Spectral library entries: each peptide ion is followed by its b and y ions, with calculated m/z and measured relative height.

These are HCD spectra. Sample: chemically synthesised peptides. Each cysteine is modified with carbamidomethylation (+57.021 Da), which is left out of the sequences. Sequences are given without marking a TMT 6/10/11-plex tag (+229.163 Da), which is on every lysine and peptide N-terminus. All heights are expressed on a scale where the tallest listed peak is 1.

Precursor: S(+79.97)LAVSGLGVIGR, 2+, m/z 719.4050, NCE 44
175.119;1.00 y1
232.140;0.30 y2
345.224;0.24 y3
397.169;0.35 b1
444.293;0.12 y4
501.314;0.69 y5
510.253;0.05 b2
581.290;0.22 b3
614.398;0.14 y6
671.420;0.30 y7
680.358;0.10 b4
758.452;0.55 y8
824.412;0.08 b6
857.520;0.37 y9
928.557;0.39 y10
994.517;0.08 b8
1041.641;0.24 y11

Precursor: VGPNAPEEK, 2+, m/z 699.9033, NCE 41
329.239;0.50 b1
366.210;0.03 y4^2
376.276;0.35 y1
386.260;0.31 b2
505.318;0.28 y2
597.356;0.36 b4
634.361;0.07 y3
668.393;0.28 b5
731.414;1.00 y4
765.446;0.02 b6
802.451;0.21 y5
894.488;0.06 b7
916.494;0.06 y6
1013.547;0.15 y7
1023.531;0.06 b8
1070.568;0.31 y8

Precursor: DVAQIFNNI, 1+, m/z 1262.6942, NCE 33
246.145;0.01 y2
345.197;0.24 b1
444.266;0.24 b2
507.256;0.01 y4
515.303;0.36 b3
643.361;1.00 b4
756.445;0.54 b5
903.514;0.22 b6
1017.557;0.15 b7
1131.600;0.08 b8

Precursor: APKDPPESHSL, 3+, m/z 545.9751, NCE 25
110.071;0.05 Imm-H
219.134;0.03 y2
301.207;0.01 b1
356.193;0.02 y3
435.776;1.00 b4^2
443.225;0.04 y4
597.350;0.13 b7^2
640.866;0.15 b8^2
668.359;0.01 y10^2
709.396;0.06 b9^2
766.373;0.37 y7
870.545;0.01 b4

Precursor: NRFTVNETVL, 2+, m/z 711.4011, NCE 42
132.102;0.07 y1
231.170;0.13 y2
344.213;0.10 b1
424.253;0.11 b5^2
481.274;0.70 b6^2
500.314;0.09 b2
545.796;1.00 b7^2
596.320;0.33 b8^2
645.854;0.04 b9^2
647.383;0.03 b3
748.430;0.06 b4
847.499;0.07 b5
961.542;0.18 b6
1090.584;0.19 b7
1191.632;0.05 b8

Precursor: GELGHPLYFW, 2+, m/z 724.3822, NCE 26
205.097;0.04 y1
352.166;0.08 y2
362.203;0.24 b5^2
410.729;0.11 b6^2
416.234;0.03 b2
467.271;0.55 b7^2
515.229;0.04 y3
529.318;0.02 b3
548.803;1.00 b8^2
586.340;0.11 b4
622.337;0.52 b9^2
723.399;0.82 b5
820.451;0.01 b6
933.536;0.10 b7
1096.599;0.05 b8
1243.667;0.01 b9

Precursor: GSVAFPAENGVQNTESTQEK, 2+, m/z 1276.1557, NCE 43
287.192;0.13 b1
374.224;0.58 b2
376.276;0.31 y1
473.292;0.80 b3
505.318;0.13 y2
544.329;1.00 b4
633.377;0.09 y3
691.398;0.32 b5
734.425;0.06 y4
788.450;0.02 b6
821.457;0.08 y5
859.488;0.03 b7
950.499;0.03 y6
988.530;0.02 b8
1051.547;0.03 y7
1102.573;0.02 b9
1159.594;0.02 b10
1165.590;0.02 y8
1293.648;0.02 y9

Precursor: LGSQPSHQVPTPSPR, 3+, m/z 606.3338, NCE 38
175.119;0.11 y1
272.172;0.05 y2
343.254;0.10 b1
400.276;0.05 b2
456.257;0.11 y4
468.759;0.22 b7^2
487.308;0.13 b3
509.775;0.05 y9^2
532.788;0.52 b8^2
582.322;0.10 b9^2
601.817;0.03 y11^2
615.366;0.48 b4
630.849;0.05 b10^2
654.357;1.00 y6
753.425;0.33 y7
799.451;0.34 b6
881.484;0.23 y8
936.510;0.07 b7
1018.543;0.04 y9